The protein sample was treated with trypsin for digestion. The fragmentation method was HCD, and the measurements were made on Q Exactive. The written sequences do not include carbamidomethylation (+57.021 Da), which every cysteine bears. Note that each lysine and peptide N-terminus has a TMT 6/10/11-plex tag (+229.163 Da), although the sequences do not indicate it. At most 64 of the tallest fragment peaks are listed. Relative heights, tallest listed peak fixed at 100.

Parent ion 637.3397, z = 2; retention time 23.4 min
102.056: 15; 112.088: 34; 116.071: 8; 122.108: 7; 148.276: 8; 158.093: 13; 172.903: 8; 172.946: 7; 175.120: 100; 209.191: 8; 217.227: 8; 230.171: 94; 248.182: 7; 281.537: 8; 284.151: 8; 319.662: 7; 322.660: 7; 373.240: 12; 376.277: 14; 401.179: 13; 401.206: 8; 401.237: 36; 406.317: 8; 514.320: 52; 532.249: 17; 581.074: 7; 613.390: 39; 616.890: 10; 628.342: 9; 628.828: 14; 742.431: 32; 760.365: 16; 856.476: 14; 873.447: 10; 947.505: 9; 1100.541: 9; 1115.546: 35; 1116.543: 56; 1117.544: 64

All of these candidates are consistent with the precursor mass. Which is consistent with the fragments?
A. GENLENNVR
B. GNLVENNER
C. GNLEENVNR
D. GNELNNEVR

B

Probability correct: 99%
Fragment annotation: 102.06 (imm. E) | 112.09 (imm. R-NH3) | 158.09 (y1-NH3) | 175.12 (y1) | 230.17 (intact tag) | 373.24 (a2) | 401.18 (y3-NH3) | 401.24 (b2) | 514.32 (b3) | 532.25 (y4) | 613.39 (b4) | 628.34 (precursor-H2O²⁺) | 628.83 (precursor-NH3²⁺) | 742.43 (b5) | 760.37 (y6) | 856.48 (b6) | 873.45 (y7)